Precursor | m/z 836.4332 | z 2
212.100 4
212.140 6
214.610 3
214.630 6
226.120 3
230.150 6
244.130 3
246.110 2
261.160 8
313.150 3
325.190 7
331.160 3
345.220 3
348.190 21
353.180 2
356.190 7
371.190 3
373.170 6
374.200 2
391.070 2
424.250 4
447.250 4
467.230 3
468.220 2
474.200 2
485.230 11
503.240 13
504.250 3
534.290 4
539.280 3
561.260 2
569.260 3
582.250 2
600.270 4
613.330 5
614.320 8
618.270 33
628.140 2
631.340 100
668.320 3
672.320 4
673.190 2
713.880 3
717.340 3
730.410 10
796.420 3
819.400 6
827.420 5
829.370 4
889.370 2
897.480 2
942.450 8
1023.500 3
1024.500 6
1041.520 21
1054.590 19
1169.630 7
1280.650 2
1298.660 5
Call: SGTKEDPNLVPSVSNK
How sure: confident, 99%
Could also be: nothing close
Calculated monoisotopic mass: 1670.8475 Da
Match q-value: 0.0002
Measured neutral mass: 1670.852 Da
Stretches of unproven order: S1-T3, P7-N8, N15-K16
What each peak is: int. TK-H2O 212.140, int. TK 230.150, y2-NH3+ 244.130, b3+ 246.110, y2+ 261.160, int. PNL 325.190, y3-NH3+ 331.160, y3+ 348.190, b4-H2O+ 356.190, int. PSVS 371.190, int. KED 373.170, b4+ 374.200, y4+ 447.250, b5-H2O+ 485.230, b5+ 503.240, y5+ 534.290, b6-H2O+ 600.270, y6-H2O+ 613.330, y6-NH3+ 614.320, b6+ 618.270, y6+ 631.340, y13++ 713.880, y7+ 730.410, precursor-H2O++ 827.420, b8+ 829.370, b9+ 942.450, b10-H2O+ 1023.500, b10-NH3+ 1024.500, b10+ 1041.520, y10+ 1054.590, y11+ 1169.630, y12-H2O+ 1280.650, y12+ 1298.660

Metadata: Derived from Rattus norvegicus. Peptides were generated by digestion with trypsin. Acquisition instrument: Q Exactive HF-X.